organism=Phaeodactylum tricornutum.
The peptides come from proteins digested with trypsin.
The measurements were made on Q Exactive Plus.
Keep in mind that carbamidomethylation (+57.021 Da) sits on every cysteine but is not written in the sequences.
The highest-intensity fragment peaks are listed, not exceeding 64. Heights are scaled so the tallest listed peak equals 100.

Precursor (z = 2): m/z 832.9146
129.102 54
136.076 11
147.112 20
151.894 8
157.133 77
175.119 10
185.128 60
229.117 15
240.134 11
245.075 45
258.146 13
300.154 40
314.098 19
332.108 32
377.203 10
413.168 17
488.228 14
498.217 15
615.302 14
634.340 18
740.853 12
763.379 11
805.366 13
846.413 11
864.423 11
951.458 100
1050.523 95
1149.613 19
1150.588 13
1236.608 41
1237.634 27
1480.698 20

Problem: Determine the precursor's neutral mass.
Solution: Evaluating 2 × (m/z − 1.00728) gives 1663.815 Da.

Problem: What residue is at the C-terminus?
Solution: K (lysine).

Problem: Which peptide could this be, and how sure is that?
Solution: ALDESVVSTEKETEK - 0.99

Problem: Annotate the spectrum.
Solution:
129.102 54 y1-H2O
136.076 11 ?
147.112 20 y1
151.894 8 ?
157.133 77 a2
175.119 10 ?
185.128 60 b2
229.117 15 int. LD
240.134 11 ?
245.075 45 int. DE
258.146 13 y2-H2O
300.154 40 b3
314.098 19 int. DES-H2O
332.108 32 int. DES
377.203 10 y3
413.168 17 ?
488.228 14 y4-H2O
498.217 15 b5-H2O
615.302 14 b6
634.340 18 y5
740.853 12 y13 2+
763.379 11 y6
805.366 13 ?
846.413 11 y7-H2O
864.423 11 y7
951.458 100 y8
1050.523 95 y9
1149.613 19 ?
1150.588 13 ?
1236.608 41 ?
1237.634 27 ?
1480.698 20 y13

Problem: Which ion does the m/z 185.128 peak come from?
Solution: The peak at m/z 185.128 is b2: the first 2 residues (AL), charge 1+.

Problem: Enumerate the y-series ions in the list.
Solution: y1, y3, y5, y6, y7, y8, y9 and y13.